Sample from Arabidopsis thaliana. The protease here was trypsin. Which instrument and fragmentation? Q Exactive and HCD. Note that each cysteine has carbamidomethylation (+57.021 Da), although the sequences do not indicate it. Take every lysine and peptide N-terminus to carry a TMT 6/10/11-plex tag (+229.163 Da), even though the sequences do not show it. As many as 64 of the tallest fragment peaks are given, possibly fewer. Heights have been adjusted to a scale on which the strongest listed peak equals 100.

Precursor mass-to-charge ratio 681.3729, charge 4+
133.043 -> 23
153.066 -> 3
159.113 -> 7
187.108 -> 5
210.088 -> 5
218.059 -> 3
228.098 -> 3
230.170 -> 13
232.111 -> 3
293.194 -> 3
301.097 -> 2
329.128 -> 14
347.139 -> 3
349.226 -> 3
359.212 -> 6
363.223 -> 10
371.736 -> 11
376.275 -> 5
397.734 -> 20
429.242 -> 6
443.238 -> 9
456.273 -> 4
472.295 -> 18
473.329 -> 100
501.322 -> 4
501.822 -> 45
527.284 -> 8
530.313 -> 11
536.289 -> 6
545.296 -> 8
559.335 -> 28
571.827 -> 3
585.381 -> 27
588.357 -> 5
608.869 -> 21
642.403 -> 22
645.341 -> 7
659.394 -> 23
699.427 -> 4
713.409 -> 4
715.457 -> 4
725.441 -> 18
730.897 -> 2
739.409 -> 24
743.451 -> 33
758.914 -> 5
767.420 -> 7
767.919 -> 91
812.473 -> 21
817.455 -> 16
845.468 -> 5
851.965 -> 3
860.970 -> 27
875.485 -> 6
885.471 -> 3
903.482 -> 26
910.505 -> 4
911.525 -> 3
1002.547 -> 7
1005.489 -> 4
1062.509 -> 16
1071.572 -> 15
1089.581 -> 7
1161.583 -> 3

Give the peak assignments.
376.275 -> y1 +K; 473.329 -> y2 +P; 588.357 -> y3 +D; 501.822 -> y5 2+ +GK; 559.335 -> y6 2+ +D; 608.869 -> y7 2+ +V; 659.394 -> y8 2+ +T; 739.409 -> y9 2+ +C; 767.919 -> y10 2+ +G; 817.455 -> y11 2+ +V; 860.970 -> y12 2+ +S; 910.505 -> y13 2+ +V; 359.212 -> b1 +E; 472.295 -> b2 +I; 585.381 -> b3 +L; 642.403 -> b4 +G; 743.451 -> b5 +T; 903.482 -> b6 +C; 1002.547 -> b7 +V; 1089.581 -> b8 +S; 730.897 -> y9-NH3 2+; 758.914 -> y10-H2O 2+; 851.965 -> y12-H2O 2+; 725.441 -> b5-H2O; 885.471 -> b6-H2O; 1071.572 -> b8-H2O; 715.457 -> a5; 875.485 -> a6; 159.113 -> VS-CO internal; 187.108 -> VS internal; 218.059 -> GC internal; 329.128 -> CVS-H2O internal; 347.139 -> CVS internal; 530.313 -> DGK internal; 645.341 -> DGKD internal; 133.043 -> immonium C(cam); 230.170 -> tag ion

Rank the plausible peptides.
#1 EILGTCVSVGCTVDGKDPK [secure, 99%]

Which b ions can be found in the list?
b1, b2, b3, b4, b5, b6, b7 and b8.

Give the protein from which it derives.
Large ribosomal subunit protein uL11z (RPL12A, P50883), residues 132 to 150 (shared; other genes: 2).

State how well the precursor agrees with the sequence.
The error is -0.9 ppm, given a calculated m/z of 681.3735.